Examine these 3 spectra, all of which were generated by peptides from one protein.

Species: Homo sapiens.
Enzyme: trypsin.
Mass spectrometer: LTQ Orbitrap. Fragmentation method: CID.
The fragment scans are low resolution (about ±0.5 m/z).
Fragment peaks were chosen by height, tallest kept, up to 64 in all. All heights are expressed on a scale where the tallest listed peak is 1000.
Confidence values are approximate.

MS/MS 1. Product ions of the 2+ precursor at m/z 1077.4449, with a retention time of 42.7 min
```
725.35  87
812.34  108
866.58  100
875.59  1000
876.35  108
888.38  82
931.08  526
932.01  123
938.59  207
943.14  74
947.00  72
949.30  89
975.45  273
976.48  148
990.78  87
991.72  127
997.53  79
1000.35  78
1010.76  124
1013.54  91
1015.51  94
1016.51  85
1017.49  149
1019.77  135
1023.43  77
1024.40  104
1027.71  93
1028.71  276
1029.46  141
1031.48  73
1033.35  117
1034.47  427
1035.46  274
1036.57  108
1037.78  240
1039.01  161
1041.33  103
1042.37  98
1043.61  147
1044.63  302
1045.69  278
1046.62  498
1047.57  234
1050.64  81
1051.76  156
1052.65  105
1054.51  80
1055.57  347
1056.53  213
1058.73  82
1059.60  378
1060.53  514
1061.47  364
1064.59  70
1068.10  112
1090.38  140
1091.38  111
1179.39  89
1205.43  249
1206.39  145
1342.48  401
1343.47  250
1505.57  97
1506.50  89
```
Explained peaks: 725.35 [y7], 888.38 [y8], 975.45 [y9], 1090.38 [y10], 1205.43 [y11], 1342.48 [y12], 1505.57 [y13], 875.59 [y15++], 812.34 [b6], 949.30 [b7], 1064.59 [b8], 1179.39 [b9], 976.48 [y9 13C], 1091.38 [y10 13C], 1206.39 [y11 13C], 1343.47 [y12 13C], 1506.50 [y13 13C]
Best match: M[+15.9949]EQPFYHDDSYTATGYGR (99%)

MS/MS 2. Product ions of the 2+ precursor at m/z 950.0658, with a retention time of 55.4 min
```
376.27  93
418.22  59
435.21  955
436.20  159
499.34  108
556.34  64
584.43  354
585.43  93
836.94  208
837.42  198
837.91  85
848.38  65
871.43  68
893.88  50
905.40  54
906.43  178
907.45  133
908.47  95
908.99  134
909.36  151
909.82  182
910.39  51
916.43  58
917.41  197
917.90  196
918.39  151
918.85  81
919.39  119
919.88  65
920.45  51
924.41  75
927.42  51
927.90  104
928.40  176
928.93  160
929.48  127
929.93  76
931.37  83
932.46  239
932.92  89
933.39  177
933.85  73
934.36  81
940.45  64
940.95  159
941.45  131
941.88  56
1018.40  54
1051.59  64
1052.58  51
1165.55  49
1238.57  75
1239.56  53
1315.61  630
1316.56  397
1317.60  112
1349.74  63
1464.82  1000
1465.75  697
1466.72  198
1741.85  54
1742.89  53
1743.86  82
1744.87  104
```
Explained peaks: 435.21 [y3], 848.38 [y7], 1018.40 [y9], 1315.61 [y12], 836.94 [y13++], 584.43 [b3], 1051.59 [b8], 1165.55 [b9], 1349.74 [b11], 1464.82 [b12], 418.22 [y3-NH3], 556.34 [a3], 940.95 [precursor-H2O++], 436.20 [y3 13C], 585.43 [b3 13C], 1052.58 [b8 13C], 1316.56 [y12 13C], 1465.75 [b12 13C]
Best match: LLK[+229.1629]PSLAVNLADPYR (99%)

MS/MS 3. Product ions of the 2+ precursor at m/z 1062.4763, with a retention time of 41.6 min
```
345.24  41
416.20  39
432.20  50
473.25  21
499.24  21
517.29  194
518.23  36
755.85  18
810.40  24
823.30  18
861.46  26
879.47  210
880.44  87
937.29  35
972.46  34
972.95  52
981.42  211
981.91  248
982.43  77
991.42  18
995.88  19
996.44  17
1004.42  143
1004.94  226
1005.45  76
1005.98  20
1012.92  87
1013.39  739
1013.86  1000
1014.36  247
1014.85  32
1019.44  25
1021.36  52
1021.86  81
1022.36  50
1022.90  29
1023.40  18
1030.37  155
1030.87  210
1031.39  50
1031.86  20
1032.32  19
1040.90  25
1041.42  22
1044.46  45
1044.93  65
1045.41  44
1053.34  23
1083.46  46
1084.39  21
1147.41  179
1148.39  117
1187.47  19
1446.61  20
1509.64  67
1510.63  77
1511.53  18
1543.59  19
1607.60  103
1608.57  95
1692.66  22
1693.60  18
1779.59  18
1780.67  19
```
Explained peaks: 432.20 [y3], 823.30 [y6], 937.29 [y7], 1147.41 [y9], 1510.63 [y12], 1607.60 [y13], 345.24 [b1], 416.20 [b2], 517.29 [b3], 810.40 [b6], 1187.47 [b9], 1692.66 [b13], 1509.64 [y13-H3PO4], 499.24 [b3-H2O], 879.47 [b7-H3PO4], 1013.86 [precursor-H3PO4++], 518.23 [b3 13C], 880.44 [b7-H3PO4 13C], 1148.39 [y9 13C], 1511.53 [y12 13C], 1608.57 [y13 13C], 1693.60 [b13 13C]
Best match: [+229.1629]-DATPPVS[+79.9663]PINM[+15.9949]EDQER (98%)

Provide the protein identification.
Transcription factor JunB (JUNB, P17275).

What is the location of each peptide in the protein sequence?
MEQPFYHDDSYTATGYGR (5-22), LLKPSLAVNLADPYR (34-48), DATPPVSPINMEDQER (253-268).

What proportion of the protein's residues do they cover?
The peptides cover 49 of the 347 residues, i.e. 14%.